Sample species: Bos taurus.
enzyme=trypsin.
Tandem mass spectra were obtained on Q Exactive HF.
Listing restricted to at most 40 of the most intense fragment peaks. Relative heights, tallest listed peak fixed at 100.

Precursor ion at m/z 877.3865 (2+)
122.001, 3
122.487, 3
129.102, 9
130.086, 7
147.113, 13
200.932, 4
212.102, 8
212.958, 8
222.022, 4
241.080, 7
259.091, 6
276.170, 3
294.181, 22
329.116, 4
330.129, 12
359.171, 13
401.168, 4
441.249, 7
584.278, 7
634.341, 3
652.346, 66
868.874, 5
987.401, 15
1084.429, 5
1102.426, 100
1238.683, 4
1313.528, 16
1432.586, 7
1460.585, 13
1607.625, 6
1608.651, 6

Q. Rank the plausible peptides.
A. EEAAADREDDPNFFK
Confidence: 99%

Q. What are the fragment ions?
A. [(129.102, "y1-18"), (130.086, "y1-17"), (147.113, "y1"), (212.102, "int(PN)"), (241.080, "b2-18"), (259.091, "b2"), (276.170, "y2-18"), (294.181, "y2"), (330.129, "b3"), (359.171, "int(PNF)"), (401.168, "b4"), (441.249, "y3"), (584.278, "y9^2"), (652.346, "y5"), (868.874, "parent-17^2"), (987.401, "b9"), (1102.426, "b10"), (1313.528, "b12"), (1460.585, "b13")]

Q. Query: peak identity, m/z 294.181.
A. That's y2 at m/z 294.181, in other words the last 2 residues (FK), charge 1+.

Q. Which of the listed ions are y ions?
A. y1, y2, y3, y5 and y9.

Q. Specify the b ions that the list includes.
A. b2, b3, b4, b9, b10, b12 and b13.